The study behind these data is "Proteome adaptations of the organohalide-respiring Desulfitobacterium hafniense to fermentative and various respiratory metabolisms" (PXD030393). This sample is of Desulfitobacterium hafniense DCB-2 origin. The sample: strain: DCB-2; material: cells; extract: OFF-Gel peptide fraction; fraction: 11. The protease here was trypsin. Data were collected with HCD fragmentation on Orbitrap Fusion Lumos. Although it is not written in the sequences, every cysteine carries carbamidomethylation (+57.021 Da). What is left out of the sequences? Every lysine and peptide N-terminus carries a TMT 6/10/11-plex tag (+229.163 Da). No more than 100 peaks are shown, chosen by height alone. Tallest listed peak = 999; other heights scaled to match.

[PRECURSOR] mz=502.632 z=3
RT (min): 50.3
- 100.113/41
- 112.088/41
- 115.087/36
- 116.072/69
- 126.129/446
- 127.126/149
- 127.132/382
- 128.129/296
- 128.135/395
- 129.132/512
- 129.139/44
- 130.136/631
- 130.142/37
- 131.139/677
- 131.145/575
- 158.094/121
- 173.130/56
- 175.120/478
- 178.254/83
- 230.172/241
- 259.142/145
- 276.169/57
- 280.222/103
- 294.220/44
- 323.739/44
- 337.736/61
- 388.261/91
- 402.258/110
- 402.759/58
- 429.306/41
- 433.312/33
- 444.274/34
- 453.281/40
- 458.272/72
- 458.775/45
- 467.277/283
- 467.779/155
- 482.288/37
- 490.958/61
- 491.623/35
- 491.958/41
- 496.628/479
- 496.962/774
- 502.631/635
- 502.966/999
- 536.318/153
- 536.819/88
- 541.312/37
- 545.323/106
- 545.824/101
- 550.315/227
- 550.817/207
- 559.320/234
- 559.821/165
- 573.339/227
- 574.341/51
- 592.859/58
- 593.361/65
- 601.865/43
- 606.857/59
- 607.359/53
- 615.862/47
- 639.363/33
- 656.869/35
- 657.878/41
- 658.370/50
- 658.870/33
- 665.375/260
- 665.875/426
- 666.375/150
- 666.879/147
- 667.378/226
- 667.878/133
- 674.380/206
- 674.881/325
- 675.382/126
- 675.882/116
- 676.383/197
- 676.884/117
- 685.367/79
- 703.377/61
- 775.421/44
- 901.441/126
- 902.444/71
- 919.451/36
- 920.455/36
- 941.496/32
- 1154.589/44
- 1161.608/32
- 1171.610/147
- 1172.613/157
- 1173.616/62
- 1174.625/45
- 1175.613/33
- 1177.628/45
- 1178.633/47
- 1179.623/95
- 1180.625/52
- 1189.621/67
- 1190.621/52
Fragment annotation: none
Ranked matches: none found
Observed mass: 1504.874 Da